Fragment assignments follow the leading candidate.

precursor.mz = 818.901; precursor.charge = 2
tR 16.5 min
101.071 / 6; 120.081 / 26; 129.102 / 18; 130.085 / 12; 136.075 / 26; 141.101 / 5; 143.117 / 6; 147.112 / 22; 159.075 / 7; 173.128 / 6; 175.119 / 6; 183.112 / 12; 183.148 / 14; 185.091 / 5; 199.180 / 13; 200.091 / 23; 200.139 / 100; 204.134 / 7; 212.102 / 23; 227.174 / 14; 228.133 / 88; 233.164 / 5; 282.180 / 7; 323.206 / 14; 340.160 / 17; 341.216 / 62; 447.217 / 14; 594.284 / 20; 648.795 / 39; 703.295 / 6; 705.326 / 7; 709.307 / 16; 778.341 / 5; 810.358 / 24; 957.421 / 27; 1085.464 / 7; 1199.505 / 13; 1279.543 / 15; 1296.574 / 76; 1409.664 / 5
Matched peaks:
y1 +K	147.112
y3 +NE(+57.02)	447.217
y4 +F	594.284
y5 +D	709.307
y6 +T	810.358
y7 +F	957.421
y8 +Q	1085.464
y9 +N	1199.505
y10 +P	1296.574
y10 2+	648.795
y11 +L	1409.664
y11 2+	705.326
b2 +NL	228.133
b3 +L	341.216
y1-H2O	129.102
y1-NH3	130.085
y10-NH3	1279.543
b3-H2O	323.206
a2	200.139
int LL-CO	199.180
int PN	212.102
int LL	227.174
int PNQ	340.160
imm. Q	101.071
imm. F	120.081
Top hit: NLLPNQFTDFNE(+57.02)K (fair)
Measured neutral mass: 1635.787 Da

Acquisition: The study covers Dictyostelium discoideum and Salmonella enterica subsp. enterica serovar Typhimurium str. 14028S. Recorded for this sample: fraction: gel slice 3. Protein digestion was performed with trypsin. Instrument = Q Exactive; fragmentation = HCD.